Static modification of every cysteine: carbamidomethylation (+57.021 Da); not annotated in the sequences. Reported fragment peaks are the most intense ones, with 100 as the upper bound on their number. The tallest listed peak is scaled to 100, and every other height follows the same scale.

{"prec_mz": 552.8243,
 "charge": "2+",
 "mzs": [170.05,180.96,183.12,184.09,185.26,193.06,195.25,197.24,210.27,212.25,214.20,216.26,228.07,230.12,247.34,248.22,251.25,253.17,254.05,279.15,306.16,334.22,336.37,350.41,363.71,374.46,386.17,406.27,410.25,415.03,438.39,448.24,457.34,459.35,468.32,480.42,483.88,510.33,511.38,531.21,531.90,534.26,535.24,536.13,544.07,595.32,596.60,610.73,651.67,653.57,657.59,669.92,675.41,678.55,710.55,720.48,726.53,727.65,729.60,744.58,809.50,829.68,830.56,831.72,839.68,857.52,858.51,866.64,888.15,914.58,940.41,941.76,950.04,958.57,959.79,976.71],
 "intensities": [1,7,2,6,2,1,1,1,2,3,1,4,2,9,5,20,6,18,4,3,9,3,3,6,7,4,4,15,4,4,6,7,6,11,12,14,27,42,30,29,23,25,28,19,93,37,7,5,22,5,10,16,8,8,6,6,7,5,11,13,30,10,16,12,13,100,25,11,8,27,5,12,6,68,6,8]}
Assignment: (+26)-IRVDFSITK
Est. probability: 85%
Precursor error: +0.1 ppm
Explained intensity: 44%
Bonds covered: 7 of 8
From protein: Transformer-2 protein homolog beta (TRA2B, P62995)
Location: 189-197
Organism: Homo sapiens
Neutral mass: 1103.634 Da
Annotation: {"248.22": "y2", "448.24": "y4", "595.32": "y5", "710.55": "y6", "809.50": "y7", "510.33": "b4", "744.58": "b6", "857.52": "b7", "958.57": "b8", "230.12": "y2-H2O", "279.15": "b2-NH3", "726.53": "b6-H2O", "544.07": "precursor-H2O 2+", "858.51": "b7 isotope"}

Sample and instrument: organism=Homo sapiens. Experimental condition: strain: MCF-7; material: cells; extract: immunoprecipitate, in-gel trypsin digest. The sample was digested using trypsin. Fragment masses are of low resolution, good to about 0.5 m/z.